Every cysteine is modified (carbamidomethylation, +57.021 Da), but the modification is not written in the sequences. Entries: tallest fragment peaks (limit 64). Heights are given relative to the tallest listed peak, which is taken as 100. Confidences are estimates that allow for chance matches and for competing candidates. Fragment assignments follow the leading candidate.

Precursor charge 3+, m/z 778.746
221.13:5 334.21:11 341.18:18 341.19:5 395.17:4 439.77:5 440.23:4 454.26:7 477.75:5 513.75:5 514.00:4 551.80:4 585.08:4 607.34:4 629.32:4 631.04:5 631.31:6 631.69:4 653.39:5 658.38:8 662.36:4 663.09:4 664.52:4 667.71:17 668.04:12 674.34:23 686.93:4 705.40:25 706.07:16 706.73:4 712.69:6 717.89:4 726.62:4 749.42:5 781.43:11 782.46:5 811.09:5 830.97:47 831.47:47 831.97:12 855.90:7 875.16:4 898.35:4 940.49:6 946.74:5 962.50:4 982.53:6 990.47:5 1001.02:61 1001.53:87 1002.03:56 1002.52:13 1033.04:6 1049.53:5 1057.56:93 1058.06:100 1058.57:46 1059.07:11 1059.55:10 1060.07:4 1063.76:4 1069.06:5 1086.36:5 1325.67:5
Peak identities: {"y2": 221.13, "y3": 334.21, "b9²⁺": 440.23, "b19³⁺": 667.71, "y6": 674.34, "b20³⁺": 705.40, "b15²⁺": 781.43, "b16²⁺": 830.97, "b19²⁺": 1001.53, "b20²⁺": 1058.06, "b13": 1325.67}
Peptide call: AQATGKPPQYIAVHVVPDQLMA
Confidence in the match: fairly high
Other possibilities: none close
Share of listed intensity explained: 36%; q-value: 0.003; Source protein: Macrophage migration inhibitory factor (MIF, P14174); Protein positions: 28-49; Neutral mass: 2333.216 Da; Termini: one end was not made by the enzyme; Order not shown by the fragments: A1-Q9, Y10-V13, H14-V15, P17-Q19, M21-A22

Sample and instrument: Sampled organism(s): Homo sapiens. Proteogenomic atlas of the healthy human neural retina, combining long-read RNA sequencing, whole-genome sequencing and shotgun proteomics to find novel transcript and protein isoforms. Neural retina from three donors without visual impairment was digested with several proteases to maximise coverage and searched against a custom database of predicted novel open reading frames. Retina homogenised, reduced/alkylated, in-solution digestion with trypsin, chymotrypsin or LysC+AspN; Evosep One C18 (30 samples/day), timsTOF Pro 2, positive mode dda-PASEF. The sample was digested using chymotrypsin. Instrument for these spectra: timsTOF Pro 2. Fragments were measured at unit resolution, so match them within 0.5 m/z.